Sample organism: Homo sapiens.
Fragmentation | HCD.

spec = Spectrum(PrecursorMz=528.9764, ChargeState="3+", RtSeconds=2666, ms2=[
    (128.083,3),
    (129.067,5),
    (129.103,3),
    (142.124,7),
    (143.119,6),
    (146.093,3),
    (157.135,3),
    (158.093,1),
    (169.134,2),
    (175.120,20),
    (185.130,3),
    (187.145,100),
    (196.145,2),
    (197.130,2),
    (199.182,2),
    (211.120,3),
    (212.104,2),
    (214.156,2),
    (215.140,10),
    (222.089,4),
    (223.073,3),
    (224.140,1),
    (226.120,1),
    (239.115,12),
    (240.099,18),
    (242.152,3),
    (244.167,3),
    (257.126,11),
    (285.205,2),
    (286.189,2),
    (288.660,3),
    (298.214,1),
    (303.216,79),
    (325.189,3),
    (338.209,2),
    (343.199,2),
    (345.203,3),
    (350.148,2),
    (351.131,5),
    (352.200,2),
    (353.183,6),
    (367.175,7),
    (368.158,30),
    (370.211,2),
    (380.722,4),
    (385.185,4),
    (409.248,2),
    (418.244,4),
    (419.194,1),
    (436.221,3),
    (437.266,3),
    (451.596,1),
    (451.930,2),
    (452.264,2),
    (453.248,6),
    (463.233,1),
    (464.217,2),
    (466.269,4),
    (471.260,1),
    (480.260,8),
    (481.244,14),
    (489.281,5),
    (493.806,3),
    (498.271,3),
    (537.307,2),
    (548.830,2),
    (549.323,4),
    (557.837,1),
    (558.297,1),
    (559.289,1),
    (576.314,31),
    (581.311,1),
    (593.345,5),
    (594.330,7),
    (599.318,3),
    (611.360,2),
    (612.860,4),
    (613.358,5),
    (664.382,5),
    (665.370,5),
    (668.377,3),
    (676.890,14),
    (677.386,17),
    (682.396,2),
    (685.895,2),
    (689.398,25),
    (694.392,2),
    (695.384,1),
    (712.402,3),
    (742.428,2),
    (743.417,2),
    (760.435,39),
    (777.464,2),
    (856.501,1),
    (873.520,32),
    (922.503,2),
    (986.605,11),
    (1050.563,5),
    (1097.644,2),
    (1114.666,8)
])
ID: TIQQQILALSADKR
Certainty: 99%
Runners-up: none close
Formula: C68H121N21O22
Theoretical neutral mass: 1583.8995 Da
Error: +5.0 ppm
Matched intensity: 70%
Protein's organism: Homo sapiens
Order not shown by the fragments: T1-I2
Marked peaks: 175.12 is y1 | 303.22 is y2 | 418.24 is y3 | 489.28 is y4 | 576.31 is y5 | 288.66 is y5(2+) | 689.40 is y6 | 345.20 is y6(2+) | 760.44 is y7 | 380.72 is y7(2+) | 873.52 is y8 | 437.27 is y8(2+) | 986.61 is y9 | 493.81 is y9(2+) | 1114.67 is y10 | 557.84 is y10(2+) | 685.90 is y12(2+) | 215.14 is b2 | 343.20 is b3 | 471.26 is b4 | 599.32 is b5 | 712.40 is b6 | 158.09 is y1-NH3 | 285.21 is y2-H2O | 286.19 is y2-NH3 | 558.30 is y5-H2O | 559.29 is y5-NH3 | 856.50 is y8-NH3 | 1097.64 is y10-NH3 | 548.83 is y10-H2O(2+) | 549.32 is y10-NH3(2+) | 612.86 is y11-H2O(2+) | 613.36 is y11-NH3(2+) | 676.89 is y12-H2O(2+) | 677.39 is y12-NH3(2+) | 197.13 is b2-H2O | 325.19 is b3-H2O | 453.25 is b4-H2O | 581.31 is b5-H2O | 694.39 is b6-H2O | 187.15 is a2 | 157.14 is internal LA-CO | 185.13 is internal LA | 214.16 is internal IQ-CO | 242.15 is internal IQ | 257.13 is internal QQ | 298.21 is internal ILA | 370.21 is internal IQQ | 385.19 is internal QQQ | 498.27 is internal IQQQ